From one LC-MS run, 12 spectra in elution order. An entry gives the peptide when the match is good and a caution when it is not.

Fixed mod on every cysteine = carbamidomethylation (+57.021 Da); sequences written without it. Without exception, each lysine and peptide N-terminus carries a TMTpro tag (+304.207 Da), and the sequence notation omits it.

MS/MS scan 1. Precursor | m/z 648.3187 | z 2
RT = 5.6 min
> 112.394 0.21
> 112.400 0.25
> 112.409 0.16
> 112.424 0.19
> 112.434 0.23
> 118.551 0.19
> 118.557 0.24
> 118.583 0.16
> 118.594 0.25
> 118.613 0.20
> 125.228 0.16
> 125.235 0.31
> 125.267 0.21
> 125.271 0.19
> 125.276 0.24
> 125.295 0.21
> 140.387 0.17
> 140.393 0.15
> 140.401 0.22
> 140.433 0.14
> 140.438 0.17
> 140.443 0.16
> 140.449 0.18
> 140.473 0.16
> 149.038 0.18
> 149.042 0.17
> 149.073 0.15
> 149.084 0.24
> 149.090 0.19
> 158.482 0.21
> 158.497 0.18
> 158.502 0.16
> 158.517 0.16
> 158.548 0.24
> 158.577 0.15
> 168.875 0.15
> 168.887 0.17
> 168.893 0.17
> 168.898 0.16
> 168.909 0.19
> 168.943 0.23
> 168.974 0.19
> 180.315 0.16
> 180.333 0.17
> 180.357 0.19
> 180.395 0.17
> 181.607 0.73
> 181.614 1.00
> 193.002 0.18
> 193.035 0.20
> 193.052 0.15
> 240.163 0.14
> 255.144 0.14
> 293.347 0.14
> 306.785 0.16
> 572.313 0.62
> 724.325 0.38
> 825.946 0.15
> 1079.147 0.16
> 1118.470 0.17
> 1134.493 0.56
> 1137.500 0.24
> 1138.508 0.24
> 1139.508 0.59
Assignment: SGCDVNSPR
Assignment confidence: 0.60
Annotated peaks:
572.31	y5
724.33	b4
255.14	y2-NH3

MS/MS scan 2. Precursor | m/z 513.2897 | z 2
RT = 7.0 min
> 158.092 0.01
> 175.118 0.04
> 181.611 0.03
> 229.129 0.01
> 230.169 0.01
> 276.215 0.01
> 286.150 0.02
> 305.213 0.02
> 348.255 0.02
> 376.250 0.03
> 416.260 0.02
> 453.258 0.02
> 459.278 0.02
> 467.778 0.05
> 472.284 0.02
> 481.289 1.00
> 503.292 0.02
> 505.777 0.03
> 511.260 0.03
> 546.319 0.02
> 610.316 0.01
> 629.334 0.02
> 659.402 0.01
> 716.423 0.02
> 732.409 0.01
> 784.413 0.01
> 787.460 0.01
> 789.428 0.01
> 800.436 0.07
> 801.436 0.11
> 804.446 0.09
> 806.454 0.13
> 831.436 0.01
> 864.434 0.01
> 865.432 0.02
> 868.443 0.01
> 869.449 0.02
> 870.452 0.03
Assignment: AM(ox)SIGAR
Assignment confidence: 0.90
Mass error: -1.1 ppm
Source protein: Proteasome subunit alpha type-1 (PSMA1, P25786)
Annotated peaks:
175.12	y1
416.26	y4
503.29	y5
376.25	b1
610.32	b3
158.09	y1-NH3
229.13	y2-NH3
286.15	y3-NH3
546.32	b3-CH4SO
659.40	b4-CH4SO
716.42	b5-CH4SO
787.46	b6-CH4SO
348.26	a1
481.29	parent-CH4SO++
305.21	whole tag

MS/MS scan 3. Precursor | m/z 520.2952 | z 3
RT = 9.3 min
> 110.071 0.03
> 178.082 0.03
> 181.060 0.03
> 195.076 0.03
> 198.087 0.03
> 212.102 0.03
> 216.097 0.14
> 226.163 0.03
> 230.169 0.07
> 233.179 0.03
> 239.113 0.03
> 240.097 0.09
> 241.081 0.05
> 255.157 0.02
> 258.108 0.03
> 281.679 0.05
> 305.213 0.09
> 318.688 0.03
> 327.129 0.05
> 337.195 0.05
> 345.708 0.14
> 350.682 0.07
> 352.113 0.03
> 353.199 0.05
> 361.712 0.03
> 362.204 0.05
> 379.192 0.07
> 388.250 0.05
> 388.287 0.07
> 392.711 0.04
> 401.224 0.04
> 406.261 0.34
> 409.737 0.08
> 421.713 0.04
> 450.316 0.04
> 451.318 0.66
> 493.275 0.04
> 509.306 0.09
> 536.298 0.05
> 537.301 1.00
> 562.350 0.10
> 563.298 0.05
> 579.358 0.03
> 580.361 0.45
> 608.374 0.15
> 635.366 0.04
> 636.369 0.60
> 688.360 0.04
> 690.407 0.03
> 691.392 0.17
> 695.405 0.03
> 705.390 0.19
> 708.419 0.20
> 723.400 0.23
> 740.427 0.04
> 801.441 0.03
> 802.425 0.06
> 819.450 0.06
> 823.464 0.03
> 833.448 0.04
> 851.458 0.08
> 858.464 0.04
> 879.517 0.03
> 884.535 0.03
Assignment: TMVSQQEK
Assignment confidence: 0.99
Mass error: -2.8 ppm
Source protein: ATP-binding cassette sub-family D member 3 (ABCD3, P28288)
Annotated peaks:
451.32	y1
226.16	y1++
580.36	y2
708.42	y3
406.26	b1
537.30	b2
636.37	b3
723.40	b4
851.46	b5
562.35	y2-H2O
281.68	y2-H2O++
690.41	y3-H2O
691.39	y3-NH3
345.71	y3-H2O++
819.45	y4-NH3
409.74	y4-H2O++
705.39	b4-H2O
833.45	b5-H2O
509.31	a2
608.37	a3
695.41	a4
823.46	a5
198.09	int(SQ-H2O)
216.10	int(SQ)
240.10	int(QE-H2O)
258.11	int(QE)
305.21	whole tag

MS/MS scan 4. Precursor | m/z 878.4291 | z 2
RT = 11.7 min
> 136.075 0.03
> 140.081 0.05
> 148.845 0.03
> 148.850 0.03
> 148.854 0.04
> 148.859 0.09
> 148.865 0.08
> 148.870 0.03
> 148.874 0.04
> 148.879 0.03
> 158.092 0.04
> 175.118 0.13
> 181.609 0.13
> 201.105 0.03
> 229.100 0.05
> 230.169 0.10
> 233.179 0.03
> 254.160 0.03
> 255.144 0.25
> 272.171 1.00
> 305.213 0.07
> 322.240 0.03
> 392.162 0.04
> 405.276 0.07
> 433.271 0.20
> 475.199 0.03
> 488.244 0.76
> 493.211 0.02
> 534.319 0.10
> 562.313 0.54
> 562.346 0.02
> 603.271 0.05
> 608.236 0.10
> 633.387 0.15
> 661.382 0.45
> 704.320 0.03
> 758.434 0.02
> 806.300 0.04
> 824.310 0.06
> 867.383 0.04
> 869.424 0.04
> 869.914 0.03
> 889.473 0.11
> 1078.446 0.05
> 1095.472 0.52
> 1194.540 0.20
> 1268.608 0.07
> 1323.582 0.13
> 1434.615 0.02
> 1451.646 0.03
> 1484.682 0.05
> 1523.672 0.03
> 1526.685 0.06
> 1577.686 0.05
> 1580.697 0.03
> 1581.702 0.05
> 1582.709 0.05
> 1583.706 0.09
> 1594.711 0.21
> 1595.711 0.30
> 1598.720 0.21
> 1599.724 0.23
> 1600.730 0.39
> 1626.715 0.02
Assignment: QEVPMYTDSEPR
Assignment confidence: 0.99
Mass error: -1.9 ppm
Source protein: Constitutive coactivator of peroxisome proliferator-activated receptor gamma (FAM120B, Q96EK7)
Annotated peaks:
175.12	y1
272.17	y2
488.24	y4
603.27	y5
704.32	y6
867.38	y7
1095.47	y9
1194.54	y10
1323.58	y11
433.27	b1
562.31	b2
661.38	b3
758.43	b4
889.47	b5
1268.61	b8
1484.68	b10
158.09	y1-NH3
254.16	y2-H2O
255.14	y2-NH3
1078.45	y9-NH3
405.28	a1
534.32	a2
633.39	a3
869.42	parent-H2O++
869.91	parent-NH3++
201.11	int(PM-CO)
229.10	int(PM)
392.16	int(PMY)
493.21	int(PMYT)
608.24	int(PMYTD)
136.08	imm Y
305.21	whole tag

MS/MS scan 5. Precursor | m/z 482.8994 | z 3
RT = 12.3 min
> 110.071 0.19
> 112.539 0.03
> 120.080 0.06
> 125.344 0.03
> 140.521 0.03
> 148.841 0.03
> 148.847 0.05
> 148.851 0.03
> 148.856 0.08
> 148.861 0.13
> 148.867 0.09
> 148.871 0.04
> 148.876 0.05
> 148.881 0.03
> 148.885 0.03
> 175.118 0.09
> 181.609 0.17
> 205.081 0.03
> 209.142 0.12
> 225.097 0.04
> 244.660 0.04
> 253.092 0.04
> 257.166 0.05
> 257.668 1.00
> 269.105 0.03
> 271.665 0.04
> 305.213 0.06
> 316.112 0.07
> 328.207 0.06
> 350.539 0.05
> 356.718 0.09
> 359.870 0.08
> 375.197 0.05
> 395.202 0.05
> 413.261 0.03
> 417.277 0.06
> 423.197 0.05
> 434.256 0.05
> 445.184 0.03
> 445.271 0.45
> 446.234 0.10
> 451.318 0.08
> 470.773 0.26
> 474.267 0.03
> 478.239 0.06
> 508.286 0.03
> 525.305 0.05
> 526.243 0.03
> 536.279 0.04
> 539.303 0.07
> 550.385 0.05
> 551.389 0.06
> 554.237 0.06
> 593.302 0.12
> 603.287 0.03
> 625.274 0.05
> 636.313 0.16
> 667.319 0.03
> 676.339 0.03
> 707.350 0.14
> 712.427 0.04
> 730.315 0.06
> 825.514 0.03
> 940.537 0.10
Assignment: ESDAM(ox)FAAER
Assignment confidence: 0.90
Mass error: -1.2 ppm
Source protein: Hepatocyte growth factor-regulated tyrosine kinase substrate (HGS, O14964)
Annotated peaks:
175.12	y1
375.20	y3
446.23	y4
593.30	y5
434.26	b1
636.31	b3
707.35	b4
676.34	y6-CH4SO
120.08	imm F
305.21	whole tag

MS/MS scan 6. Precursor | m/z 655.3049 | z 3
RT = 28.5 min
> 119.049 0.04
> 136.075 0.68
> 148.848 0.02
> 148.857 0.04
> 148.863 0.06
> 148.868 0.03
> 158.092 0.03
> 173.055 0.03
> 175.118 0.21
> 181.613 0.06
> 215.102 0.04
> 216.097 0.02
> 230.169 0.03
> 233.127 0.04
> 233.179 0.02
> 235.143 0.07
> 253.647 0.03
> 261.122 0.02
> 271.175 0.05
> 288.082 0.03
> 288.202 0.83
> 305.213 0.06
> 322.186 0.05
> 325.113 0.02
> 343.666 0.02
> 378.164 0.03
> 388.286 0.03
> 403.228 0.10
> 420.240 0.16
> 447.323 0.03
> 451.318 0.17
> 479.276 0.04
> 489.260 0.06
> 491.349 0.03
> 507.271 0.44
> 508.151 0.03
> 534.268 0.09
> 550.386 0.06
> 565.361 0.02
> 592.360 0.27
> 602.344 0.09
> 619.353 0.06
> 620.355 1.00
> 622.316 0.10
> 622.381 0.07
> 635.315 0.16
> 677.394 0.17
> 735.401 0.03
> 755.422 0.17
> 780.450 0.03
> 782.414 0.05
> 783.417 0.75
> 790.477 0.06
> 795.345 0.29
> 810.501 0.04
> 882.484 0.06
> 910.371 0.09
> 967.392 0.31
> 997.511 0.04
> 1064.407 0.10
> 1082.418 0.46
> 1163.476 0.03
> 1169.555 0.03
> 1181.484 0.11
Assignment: DSLYVDGDCTMDIR
Assignment confidence: 0.99
Mass error: -3.0 ppm
Source protein: Profilin-2 (PFN2, P35080)
Annotated peaks:
175.12	y1
288.20	y2
403.23	y3
534.27	y4
635.32	y5
795.35	y6
910.37	y7
967.39	y8
1082.42	y9
1181.48	y10
420.24	b1
507.27	b2
620.36	b3
783.42	b4
882.48	b5
997.51	b6
1169.56	b8
158.09	y1-NH3
271.18	y2-NH3
1064.41	y9-H2O
1163.48	y10-H2O
489.26	b2-H2O
602.34	b3-H2O
479.28	a2
592.36	a3
755.42	a4
173.06	int(DG)
215.10	int(VD)
288.08	int(DGD)
378.16	int(YVD)
508.15	int(DCTM)
136.08	imm Y
305.21	whole tag

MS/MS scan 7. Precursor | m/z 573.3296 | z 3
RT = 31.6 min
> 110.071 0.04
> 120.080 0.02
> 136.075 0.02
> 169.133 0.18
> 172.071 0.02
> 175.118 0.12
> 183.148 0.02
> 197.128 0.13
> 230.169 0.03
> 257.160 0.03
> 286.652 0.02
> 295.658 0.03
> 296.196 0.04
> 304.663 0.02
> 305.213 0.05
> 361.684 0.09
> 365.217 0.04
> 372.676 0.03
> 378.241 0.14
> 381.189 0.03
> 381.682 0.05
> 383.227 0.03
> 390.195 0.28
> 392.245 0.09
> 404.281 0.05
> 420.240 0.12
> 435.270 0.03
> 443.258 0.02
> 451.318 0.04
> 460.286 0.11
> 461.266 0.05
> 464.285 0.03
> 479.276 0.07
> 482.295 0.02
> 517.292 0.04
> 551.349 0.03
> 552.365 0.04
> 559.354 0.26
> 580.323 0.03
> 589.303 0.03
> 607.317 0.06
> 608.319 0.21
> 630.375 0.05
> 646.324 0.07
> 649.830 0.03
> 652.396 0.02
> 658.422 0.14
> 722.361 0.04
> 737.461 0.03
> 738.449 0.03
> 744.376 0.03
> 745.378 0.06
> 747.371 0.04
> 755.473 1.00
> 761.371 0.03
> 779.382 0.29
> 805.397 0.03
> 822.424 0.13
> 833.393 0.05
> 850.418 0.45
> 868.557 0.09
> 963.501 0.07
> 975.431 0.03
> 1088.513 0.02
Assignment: SSENGALPVVSVVR
Assignment confidence: 0.99
Mass error: -1.5 ppm
Source protein: Exosome complex component CSL4 (EXOSC1, Q9Y3B2)
Annotated peaks:
175.12	y1
460.29	y4
559.35	y5
658.42	y6
755.47	y7
378.24	y7++
868.56	y8
392.25	b1
479.28	b2
608.32	b3
722.36	b4
779.38	b5
850.42	b6
963.50	b7
257.16	y2-NH3
443.26	y4-NH3
737.46	y7-H2O
738.45	y7-NH3
461.27	b2-H2O
761.37	b5-H2O
833.39	b6-NH3
580.32	a3
822.42	a6
169.13	int(PV-CO)
172.07	int(NG)
197.13	int(PV)
296.20	int(PVV)
383.23	int(PVVS)
482.30	int(PVVSV)
305.21	whole tag

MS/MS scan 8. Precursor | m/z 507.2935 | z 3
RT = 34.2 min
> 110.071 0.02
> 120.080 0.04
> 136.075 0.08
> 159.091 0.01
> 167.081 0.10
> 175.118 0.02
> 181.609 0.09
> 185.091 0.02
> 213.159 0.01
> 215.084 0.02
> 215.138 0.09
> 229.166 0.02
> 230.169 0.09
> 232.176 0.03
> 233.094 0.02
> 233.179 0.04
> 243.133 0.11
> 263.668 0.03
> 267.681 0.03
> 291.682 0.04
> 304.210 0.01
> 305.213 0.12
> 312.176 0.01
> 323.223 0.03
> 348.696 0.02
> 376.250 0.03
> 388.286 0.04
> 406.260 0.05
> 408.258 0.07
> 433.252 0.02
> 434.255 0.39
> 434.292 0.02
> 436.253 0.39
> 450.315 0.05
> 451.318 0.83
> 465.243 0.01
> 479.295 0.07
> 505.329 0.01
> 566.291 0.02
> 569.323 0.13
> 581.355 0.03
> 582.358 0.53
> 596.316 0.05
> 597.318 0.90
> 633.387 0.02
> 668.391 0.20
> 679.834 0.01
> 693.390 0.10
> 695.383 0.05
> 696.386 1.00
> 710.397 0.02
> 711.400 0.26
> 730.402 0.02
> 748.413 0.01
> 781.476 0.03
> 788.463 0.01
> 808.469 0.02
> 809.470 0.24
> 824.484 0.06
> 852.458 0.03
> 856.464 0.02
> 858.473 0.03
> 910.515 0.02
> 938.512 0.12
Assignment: DYLLEMK
Assignment confidence: 0.90
Mass error: -1.7 ppm
Annotated peaks:
451.32	y1
582.36	y2
291.68	y2++
711.40	y3
824.48	y4
696.39	b3
809.47	b4
938.51	b5
434.29	y1-NH3
693.39	y3-H2O
668.39	a3
781.48	a4
910.52	a5
215.14	int(LE-CO)
243.13	int(LE)
136.08	imm Y
305.21	whole tag

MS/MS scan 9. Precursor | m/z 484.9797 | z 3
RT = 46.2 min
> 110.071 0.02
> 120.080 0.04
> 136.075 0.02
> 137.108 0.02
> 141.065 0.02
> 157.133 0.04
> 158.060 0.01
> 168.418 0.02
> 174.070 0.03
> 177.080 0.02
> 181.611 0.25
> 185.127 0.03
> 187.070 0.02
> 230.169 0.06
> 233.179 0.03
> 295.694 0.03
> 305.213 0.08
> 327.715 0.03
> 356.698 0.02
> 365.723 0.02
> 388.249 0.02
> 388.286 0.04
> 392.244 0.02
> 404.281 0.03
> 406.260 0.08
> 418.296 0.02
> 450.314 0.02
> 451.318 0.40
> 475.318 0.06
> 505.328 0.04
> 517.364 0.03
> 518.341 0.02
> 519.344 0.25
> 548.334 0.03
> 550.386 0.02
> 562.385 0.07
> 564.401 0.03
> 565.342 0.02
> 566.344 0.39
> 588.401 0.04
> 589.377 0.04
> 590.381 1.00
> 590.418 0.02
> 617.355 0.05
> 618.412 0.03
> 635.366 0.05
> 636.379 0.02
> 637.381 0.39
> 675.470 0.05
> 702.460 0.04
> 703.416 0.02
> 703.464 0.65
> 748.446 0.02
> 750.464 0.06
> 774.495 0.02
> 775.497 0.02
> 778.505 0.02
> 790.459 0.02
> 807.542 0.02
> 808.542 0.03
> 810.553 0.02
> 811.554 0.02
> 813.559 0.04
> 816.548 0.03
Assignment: TLAILADK
Assignment confidence: 0.99
Mass error: -2.5 ppm
Source protein: Inositol polyphosphate-4-phosphatase type I A (INPP4A, Q96PE3)
Annotated peaks:
451.32	y1
566.34	y2
637.38	y3
750.46	y4
406.26	b1
519.34	b2
590.38	b3
703.46	b4
816.55	b5
548.33	y2-H2O
562.39	a3
675.47	a4
157.13	int(LA-CO)
185.13	int(LA)
187.07	int(AD)
305.21	whole tag

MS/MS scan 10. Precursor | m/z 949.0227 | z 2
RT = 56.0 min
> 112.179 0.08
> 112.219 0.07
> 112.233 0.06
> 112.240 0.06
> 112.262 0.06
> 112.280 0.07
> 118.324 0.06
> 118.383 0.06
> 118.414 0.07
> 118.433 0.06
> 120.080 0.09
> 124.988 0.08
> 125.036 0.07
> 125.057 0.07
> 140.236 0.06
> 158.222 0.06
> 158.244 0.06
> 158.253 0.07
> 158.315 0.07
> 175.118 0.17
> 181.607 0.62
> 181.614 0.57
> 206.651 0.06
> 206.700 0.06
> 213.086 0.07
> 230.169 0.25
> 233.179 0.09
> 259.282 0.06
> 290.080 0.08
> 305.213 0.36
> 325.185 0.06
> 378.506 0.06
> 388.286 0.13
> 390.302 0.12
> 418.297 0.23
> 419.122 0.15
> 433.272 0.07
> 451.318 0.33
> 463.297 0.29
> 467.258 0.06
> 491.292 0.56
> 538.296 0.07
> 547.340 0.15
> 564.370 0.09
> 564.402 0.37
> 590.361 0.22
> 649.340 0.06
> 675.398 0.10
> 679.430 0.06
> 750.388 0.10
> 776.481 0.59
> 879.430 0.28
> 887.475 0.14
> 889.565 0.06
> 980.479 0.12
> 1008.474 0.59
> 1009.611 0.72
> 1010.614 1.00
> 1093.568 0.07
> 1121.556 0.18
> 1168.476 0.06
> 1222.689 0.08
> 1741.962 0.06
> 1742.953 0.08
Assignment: WVCEEIPDLK
Assignment confidence: 0.99
Mass error: -0.2 ppm
Source protein: Histone-lysine N-methyltransferase, H3 lysine-79 specific (DOT1L, Q8TEK3)
Annotated peaks:
451.32	y1
564.40	y2
679.43	y3
776.48	y4
889.57	y5
491.29	b1
590.36	b2
750.39	b3
879.43	b4
1008.47	b5
1121.56	b6
463.30	a1
980.48	a5
1093.57	a6
419.12	int(CEE)
305.21	whole tag

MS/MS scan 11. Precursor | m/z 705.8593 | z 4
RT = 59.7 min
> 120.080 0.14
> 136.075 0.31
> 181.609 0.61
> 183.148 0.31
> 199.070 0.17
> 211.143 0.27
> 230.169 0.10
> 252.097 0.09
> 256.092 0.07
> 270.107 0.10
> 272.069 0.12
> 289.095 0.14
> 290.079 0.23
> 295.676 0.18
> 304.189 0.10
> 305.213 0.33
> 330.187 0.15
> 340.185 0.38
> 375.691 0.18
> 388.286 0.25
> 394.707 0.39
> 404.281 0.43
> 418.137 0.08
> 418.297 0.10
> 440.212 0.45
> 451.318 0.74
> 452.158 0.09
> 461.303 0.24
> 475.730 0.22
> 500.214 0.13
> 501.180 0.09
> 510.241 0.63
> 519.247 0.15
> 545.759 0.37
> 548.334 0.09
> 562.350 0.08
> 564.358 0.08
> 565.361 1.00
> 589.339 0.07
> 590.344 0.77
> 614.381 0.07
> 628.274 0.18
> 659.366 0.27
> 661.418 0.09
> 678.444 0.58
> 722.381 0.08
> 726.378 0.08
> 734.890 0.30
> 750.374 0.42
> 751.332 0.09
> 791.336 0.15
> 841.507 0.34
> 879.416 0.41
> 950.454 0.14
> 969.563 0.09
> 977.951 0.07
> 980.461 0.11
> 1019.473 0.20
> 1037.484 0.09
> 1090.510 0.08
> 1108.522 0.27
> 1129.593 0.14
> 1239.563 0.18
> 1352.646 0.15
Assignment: VGECEASAMLPLECQYLNK
Assignment confidence: 0.99
Mass error: -2.6 ppm
Source protein: Negative elongation factor A (NELFA, Q9H3P2)
Annotated peaks:
451.32	y1
565.36	y2
678.44	y3
841.51	y4
969.56	y5
1129.59	y6
734.89	y9++
404.28	b1
461.30	b2
590.34	b3
750.37	b4
879.42	b5
950.45	b6
1037.48	b7
1108.52	b8
1239.56	b9
1352.65	b10
548.33	y2-NH3
661.42	y3-NH3
726.38	y9-NH3++
1019.47	b7-H2O
1090.51	b8-H2O
562.35	a3
722.38	a4
183.15	int(LP-CO)
211.14	int(LP)
272.07	int(EC-H2O)
289.10	int(CQ)
290.08	int(EC)
340.19	int(PLE)
418.14	int(ECQ)
452.16	int(CQY)
500.21	int(PLEC)
628.27	int(PLECQ)
791.34	int(PLECQY)
136.08	imm Y
305.21	whole tag

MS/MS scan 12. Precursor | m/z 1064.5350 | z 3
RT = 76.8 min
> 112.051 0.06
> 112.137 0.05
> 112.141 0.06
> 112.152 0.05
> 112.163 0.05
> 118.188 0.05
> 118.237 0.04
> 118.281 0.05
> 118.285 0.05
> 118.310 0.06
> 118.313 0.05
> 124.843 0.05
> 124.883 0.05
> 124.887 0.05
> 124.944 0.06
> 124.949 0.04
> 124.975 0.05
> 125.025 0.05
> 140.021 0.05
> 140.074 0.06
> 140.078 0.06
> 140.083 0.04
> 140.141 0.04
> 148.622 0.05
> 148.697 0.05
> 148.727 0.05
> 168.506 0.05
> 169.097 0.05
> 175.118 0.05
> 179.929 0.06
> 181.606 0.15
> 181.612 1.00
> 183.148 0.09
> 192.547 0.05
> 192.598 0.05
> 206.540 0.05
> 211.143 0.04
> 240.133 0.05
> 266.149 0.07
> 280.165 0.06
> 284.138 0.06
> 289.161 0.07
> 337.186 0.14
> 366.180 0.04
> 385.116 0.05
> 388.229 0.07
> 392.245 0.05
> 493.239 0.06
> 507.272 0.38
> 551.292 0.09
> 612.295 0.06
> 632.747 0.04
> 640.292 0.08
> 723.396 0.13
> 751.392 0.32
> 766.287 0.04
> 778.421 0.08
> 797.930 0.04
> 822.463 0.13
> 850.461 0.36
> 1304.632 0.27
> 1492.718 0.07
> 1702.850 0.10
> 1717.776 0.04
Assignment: SDPFVPPAASSEPLSTPWNELNYVGGR
Assignment confidence: 0.90
Mass error: -2.0 ppm
Source protein: A-kinase anchor protein 8 (AKAP8, O43823)
Annotated peaks:
175.12	y1
289.16	y3
388.23	y4
551.29	y5
778.42	y7
1304.63	y11
1492.72	y13
1702.85	y15
392.25	b1
507.27	b2
751.39	b4
850.46	b5
723.40	a4
822.46	a5
240.13	int(PAA)
266.15	int(PPA)
337.19	int(PPAA)

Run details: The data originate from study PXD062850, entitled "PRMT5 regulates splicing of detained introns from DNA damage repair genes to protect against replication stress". The sample was obtained from Homo sapiens. The study asks why Merkel cell carcinoma cells are sensitive to PRMT5 inhibition. Cells were treated with a PRMT5 inhibitor for 4, 8 or 12 days and profiled by multiplexed TMT proteomics, alongside CRISPR screening and transcriptome analysis of detained intron splicing. Sample conditions: material: Merkel cell carcinoma cells. Cleaved with trypsin. Instrument: Orbitrap Eclipse (fragmentation by HCD).